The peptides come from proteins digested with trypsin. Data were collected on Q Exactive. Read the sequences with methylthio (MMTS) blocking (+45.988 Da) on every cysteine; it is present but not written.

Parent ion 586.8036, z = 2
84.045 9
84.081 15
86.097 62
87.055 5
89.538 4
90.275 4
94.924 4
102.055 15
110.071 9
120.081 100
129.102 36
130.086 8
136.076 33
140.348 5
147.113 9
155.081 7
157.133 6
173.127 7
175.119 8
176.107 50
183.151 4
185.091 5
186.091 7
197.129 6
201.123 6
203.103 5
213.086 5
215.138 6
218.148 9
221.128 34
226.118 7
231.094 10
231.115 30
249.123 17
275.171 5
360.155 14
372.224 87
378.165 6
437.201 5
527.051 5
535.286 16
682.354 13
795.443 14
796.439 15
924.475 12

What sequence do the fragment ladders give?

Charge 2+ and m/z 586.8036 put the neutral mass of the precursor at 1171.593 Da.

We read the y series from the C-terminus, starting from water plus a proton (19.018):
y1 147.113: +128.095 = K
y2 218.148: +71.035 = A
y3 275.171: +57.023 = G
y4 372.224: +97.053 = P
y5 535.286: +163.062 = Y
y6 682.354: +147.068 = F
y7 795.443: +113.089 = L/I
y8 924.475: +129.032 = E
What is left from the last y ion to MH+: 248.12 = a gap consistent with F + T

b fragments, read from the N-terminus, starting with one proton (1.007):
b2 249.123: +248.116 = a gap consistent with F + T
b3 378.165: +129.042 = E

The steps fix [248.116 Da]ELFYPGAK, where a mass stands for residues that they leave open. L stands for leucine or isoleucine, which have the same mass.

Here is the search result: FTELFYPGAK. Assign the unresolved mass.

FT accounts for the 248.116 gap (calc. 248.116).
Its calculated mass is 1171.591 Da, and the precursor gives 1171.593.

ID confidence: confident, 99%
Peak labels:
120.081 imm. F
372.224 y4
86.097 imm. L/I
129.102 y1-H2O
221.128 a2
136.076 imm. Y
231.115 b2-H2O
249.123 b2
535.286 y5
84.081 imm. K-NH3
102.055 imm. E
360.155 b3-H2O
795.443 y7
682.354 y6
924.475 y8
84.045 imm. E-H2O
147.113 y1
218.148 y2
130.086 y1-NH3
155.081 internal-PG
226.118 internal-PGA
201.123 y2-NH3
378.165 b3
275.171 y3